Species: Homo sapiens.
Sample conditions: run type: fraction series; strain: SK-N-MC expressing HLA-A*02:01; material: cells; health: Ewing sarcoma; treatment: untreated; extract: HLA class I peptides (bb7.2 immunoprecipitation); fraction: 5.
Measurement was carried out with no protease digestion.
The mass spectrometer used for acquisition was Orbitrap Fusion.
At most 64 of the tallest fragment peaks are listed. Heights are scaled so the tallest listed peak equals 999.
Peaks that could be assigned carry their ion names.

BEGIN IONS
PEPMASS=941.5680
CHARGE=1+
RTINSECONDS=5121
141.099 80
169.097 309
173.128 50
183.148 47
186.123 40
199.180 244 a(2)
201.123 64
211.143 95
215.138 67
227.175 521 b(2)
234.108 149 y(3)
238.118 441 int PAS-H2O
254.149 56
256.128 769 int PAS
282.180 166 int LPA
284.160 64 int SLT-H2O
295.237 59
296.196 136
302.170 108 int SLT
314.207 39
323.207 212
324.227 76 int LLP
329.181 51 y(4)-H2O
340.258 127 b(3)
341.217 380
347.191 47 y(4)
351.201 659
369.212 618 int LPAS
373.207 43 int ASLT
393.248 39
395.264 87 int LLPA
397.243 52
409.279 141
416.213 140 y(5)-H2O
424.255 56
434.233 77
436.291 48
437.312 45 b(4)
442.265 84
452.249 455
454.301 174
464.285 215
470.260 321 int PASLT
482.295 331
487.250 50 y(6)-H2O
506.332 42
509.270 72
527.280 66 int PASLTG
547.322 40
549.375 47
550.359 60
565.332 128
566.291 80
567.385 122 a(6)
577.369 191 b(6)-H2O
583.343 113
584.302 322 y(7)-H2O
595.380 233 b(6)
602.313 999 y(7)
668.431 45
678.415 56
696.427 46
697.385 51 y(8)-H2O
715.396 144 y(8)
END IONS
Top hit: LLLPASLTGG (near certain)
Formula: C43H76N10O13
Precursor mass error: +1.5 ppm
Cleavages seen: 5 of 9
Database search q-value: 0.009
Protein's organism: Homo sapiens
Neutral mass: 940.561 Da
Order not shown by the fragments: A5-S6, T8-G10